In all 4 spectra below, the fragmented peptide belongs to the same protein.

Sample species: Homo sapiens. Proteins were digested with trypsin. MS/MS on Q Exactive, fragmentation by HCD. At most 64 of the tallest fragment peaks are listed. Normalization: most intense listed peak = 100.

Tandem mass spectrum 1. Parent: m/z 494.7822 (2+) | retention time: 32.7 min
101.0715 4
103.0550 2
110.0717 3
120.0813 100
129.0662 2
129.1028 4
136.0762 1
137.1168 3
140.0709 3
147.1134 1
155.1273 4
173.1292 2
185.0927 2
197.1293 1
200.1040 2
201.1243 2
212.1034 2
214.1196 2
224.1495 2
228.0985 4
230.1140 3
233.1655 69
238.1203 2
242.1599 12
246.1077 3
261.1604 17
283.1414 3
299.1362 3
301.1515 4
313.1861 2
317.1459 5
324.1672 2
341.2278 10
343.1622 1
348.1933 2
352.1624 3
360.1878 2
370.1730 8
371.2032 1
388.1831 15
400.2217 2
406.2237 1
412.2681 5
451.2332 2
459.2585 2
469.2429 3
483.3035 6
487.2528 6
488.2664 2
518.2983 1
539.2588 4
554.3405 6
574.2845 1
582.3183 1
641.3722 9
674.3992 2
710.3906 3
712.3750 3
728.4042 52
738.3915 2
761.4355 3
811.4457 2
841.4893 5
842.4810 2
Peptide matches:
* FLSSAAAVSK(+8.01) (confidence 99%)
Assignments: 120.08: imm. F, 137.12: y(1)-H2O+, 155.13: y(1)+, 173.13: internal LS-CO, 201.12: internal LS, 212.10: internal SAA-H2O, 214.12: internal AAA, 224.15: y(2)-H2O+, 228.10: internal SSA-H2O, 230.11: internal SAA, 233.17: a(2)+, 242.16: y(2)+, 246.11: internal SSA, 261.16: b(2)+, 301.15: internal SAAA, 313.19: internal AAAV, 317.15: internal SSAA, 341.23: y(3)+, 348.19: b(3)+, 412.27: y(4)+, 483.30: y(5)+, 554.34: y(6)+, 641.37: y(7)+, 710.39: y(8)-H2O+, 728.40: y(8)+, 841.49: y(9)+

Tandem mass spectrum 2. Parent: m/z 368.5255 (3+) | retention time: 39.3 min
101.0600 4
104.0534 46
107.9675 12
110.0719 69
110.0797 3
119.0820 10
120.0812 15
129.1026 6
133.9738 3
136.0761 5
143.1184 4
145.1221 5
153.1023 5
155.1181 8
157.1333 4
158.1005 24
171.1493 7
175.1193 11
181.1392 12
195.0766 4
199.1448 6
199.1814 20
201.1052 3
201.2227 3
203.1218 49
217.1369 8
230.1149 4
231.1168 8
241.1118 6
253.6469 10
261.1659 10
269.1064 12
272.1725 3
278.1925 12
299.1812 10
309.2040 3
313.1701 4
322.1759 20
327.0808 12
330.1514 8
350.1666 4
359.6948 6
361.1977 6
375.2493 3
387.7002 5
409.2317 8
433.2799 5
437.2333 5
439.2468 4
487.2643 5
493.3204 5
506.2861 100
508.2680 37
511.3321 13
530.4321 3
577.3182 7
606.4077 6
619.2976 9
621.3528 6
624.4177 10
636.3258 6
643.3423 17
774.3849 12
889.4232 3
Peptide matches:
* MVVMHPMPR(+6.02) (confidence 99%)
Assignments: 104.05: imm. M, 110.07: imm. H, 171.15: internal VV-CO, 181.14: y(1)+, 199.14: internal VV, 203.12: a(2)+, 231.12: b(2)+, 241.11: internal MH-CO, 253.65: y(4)++, 261.17: y(2)-NH3+, 269.11: internal MH, 278.19: y(2)+, 322.18: y(5)++, 387.70: y(6)++, 409.23: y(3)+, 437.23: y(7)++, 506.29: y(4)+, 643.34: y(5)+, 774.38: y(6)+

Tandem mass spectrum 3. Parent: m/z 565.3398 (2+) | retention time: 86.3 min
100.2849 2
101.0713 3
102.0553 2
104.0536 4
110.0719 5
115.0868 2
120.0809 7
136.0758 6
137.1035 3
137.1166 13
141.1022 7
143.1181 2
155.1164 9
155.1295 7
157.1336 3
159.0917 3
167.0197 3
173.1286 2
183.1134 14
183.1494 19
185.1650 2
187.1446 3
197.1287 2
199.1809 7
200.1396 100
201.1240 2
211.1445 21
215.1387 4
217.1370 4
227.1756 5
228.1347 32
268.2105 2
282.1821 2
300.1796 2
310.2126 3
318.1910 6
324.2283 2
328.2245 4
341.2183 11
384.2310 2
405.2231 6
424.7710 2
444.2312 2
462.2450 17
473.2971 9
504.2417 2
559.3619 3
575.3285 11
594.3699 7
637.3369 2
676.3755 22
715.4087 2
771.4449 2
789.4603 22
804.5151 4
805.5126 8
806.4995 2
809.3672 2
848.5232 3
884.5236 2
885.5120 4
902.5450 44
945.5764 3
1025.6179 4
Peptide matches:
* NILLTIGSYK(+8.01) (confidence 99%)
Assignments: 136.08: imm. Y, 137.12: y(1)-H2O+, 155.13: y(1)+, 187.14: internal LT-CO, 197.13: internal LT-H2O, 199.18: internal IL-CO, 200.14: a(2)+, 215.14: internal LT, 227.18: internal IL, 228.13: b(2)+, 300.18: y(2)-H2O+, 310.21: internal LLT-H2O, 318.19: y(2)+, 328.22: internal LLT, 341.22: b(3)+, 405.22: y(3)+, 444.23: y(4)-H2O+, 462.25: y(4)+, 575.33: y(5)+, 676.38: y(6)+, 771.44: y(7)-H2O+, 789.46: y(7)+, 885.51: y(8)-NH3+, 902.55: y(8)+

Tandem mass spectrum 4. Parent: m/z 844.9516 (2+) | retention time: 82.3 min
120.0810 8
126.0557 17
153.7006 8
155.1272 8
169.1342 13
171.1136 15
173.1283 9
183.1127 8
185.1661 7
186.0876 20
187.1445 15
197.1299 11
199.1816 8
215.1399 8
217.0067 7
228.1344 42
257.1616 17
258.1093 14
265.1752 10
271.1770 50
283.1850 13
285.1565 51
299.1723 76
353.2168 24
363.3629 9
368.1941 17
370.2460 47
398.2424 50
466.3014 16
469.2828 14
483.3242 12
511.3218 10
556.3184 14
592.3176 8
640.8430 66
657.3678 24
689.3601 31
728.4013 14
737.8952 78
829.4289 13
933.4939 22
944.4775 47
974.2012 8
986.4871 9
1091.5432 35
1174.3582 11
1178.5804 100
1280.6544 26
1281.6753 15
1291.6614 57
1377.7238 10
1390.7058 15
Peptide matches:
* LGGAVLSFSEATSSVQK(+8.01) (confidence 99%)
Assignments: 120.08: imm. F, 155.13: y(1)+, 171.11: b(2)+, 186.09: internal GGA, 228.13: b(3)+, 265.18: y(2)-H2O+, 271.18: a(4)+, 283.19: y(2)+, 285.16: internal GGAV, 299.17: b(4)+, 370.25: a(5)+, 398.24: b(5)+, 469.28: y(4)+, 511.32: b(6)+, 556.32: y(5)+, 657.37: y(6)+, 728.40: y(7)+, 944.48: y(9)+, 1091.54: y(10)+, 1178.58: y(11)+, 1291.66: y(12)+

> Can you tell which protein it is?
Multifunctional protein CAD (CAD, P27708).